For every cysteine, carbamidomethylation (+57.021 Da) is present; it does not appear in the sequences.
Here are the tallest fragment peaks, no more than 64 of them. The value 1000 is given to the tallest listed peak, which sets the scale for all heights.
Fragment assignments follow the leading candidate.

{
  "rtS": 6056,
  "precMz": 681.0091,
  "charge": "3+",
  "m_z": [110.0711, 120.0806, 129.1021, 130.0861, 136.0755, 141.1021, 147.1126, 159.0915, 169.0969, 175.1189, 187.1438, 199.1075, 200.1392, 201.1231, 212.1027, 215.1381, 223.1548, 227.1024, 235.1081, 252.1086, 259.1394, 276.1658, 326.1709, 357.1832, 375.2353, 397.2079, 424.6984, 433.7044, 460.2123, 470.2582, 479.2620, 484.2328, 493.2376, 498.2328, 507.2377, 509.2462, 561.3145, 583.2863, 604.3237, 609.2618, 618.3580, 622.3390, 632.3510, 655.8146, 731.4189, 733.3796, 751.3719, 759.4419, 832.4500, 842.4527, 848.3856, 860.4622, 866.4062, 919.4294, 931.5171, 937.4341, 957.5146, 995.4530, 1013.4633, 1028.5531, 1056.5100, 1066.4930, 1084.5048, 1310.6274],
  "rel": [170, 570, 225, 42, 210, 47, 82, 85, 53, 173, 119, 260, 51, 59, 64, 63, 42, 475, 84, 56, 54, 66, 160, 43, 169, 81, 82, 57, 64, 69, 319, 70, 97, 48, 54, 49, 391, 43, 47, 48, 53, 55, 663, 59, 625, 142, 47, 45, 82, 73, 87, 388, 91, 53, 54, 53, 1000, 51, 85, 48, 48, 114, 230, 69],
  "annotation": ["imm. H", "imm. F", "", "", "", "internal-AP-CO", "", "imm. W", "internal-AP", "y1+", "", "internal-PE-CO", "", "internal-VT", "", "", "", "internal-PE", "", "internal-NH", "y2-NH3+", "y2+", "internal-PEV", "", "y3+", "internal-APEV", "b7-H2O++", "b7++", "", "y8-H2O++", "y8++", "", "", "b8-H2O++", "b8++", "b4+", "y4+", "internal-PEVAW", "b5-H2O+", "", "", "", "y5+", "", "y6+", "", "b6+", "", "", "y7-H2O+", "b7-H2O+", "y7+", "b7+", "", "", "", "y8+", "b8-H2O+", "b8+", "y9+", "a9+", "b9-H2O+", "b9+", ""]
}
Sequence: EKNHIEDFAPEVAWVTR [very high]
PTMs: none
Share of listed intensity explained: 78%
Cleavages seen: 12 of 16
Protein match: Bifunctional glutamate/proline--tRNA ligase (Eprs1, Q8CGC7)
Species: Mus musculus
Order not shown by the fragments: E1-H4, I5-E6
Likely interfering peptide: YPNIELSYEVVDKDSIR, 3+, precursor 680.68. Ions: y5+ 618.3580, y6+ 733.3796, y7+ 832.4500, y8+ 931.5171

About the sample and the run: Origin (species): Mus musculus. The proteins were cleaved with trypsin. The mass spectrometer used was Orbitrap Exploris 480, with HCD as the fragmentation method.